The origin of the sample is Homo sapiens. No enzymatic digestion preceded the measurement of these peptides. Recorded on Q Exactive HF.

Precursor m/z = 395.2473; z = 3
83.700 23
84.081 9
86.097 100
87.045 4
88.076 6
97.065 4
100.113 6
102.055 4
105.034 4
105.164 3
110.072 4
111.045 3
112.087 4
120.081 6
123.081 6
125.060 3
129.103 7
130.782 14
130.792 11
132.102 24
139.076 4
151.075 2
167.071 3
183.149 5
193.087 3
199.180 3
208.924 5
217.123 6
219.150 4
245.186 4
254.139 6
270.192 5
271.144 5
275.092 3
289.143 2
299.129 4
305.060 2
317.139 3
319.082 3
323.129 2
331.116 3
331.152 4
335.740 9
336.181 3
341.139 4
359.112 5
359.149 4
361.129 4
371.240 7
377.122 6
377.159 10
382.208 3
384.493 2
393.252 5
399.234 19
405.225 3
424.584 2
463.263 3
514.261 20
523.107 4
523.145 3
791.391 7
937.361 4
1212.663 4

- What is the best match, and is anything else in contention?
  RIEDRRILI, confident

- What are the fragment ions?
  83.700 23 ?
84.081 9 ?
86.097 100 imm L/I
87.045 4 ?
88.076 6 ?
97.065 4 ?
100.113 6 ?
102.055 4 imm E
105.034 4 ?
105.164 3 ?
110.072 4 ?
111.045 3 ?
112.087 4 imm R-NH3
120.081 6 ?
123.081 6 ?
125.060 3 ?
129.103 7 ?
130.782 14 ?
130.792 11 ?
132.102 24 y(1)
139.076 4 ?
151.075 2 ?
167.071 3 ?
183.149 5 ?
193.087 3 ?
199.180 3 ?
208.924 5 ?
217.123 6 ?
219.150 4 ?
245.186 4 y(2)
254.139 6 ?
270.192 5 b(2)
271.144 5 ?
275.092 3 ?
289.143 2 ?
299.129 4 ?
305.060 2 ?
317.139 3 ?
319.082 3 ?
323.129 2 ?
331.116 3 ?
331.152 4 ?
335.740 9 y(5)²⁺
336.181 3 ?
341.139 4 ?
359.112 5 ?
359.149 4 ?
361.129 4 ?
371.240 7 a(3)
377.122 6 ?
377.159 10 ?
382.208 3 b(3)-NH3
384.493 2 ?
393.252 5 y(6)²⁺
399.234 19 b(3)
405.225 3 b(6)-NH3²⁺
424.584 2 ?
463.263 3 ?
514.261 20 b(4)
523.107 4 ?
523.145 3 ?
791.391 7 ?
937.361 4 ?
1212.663 4 ?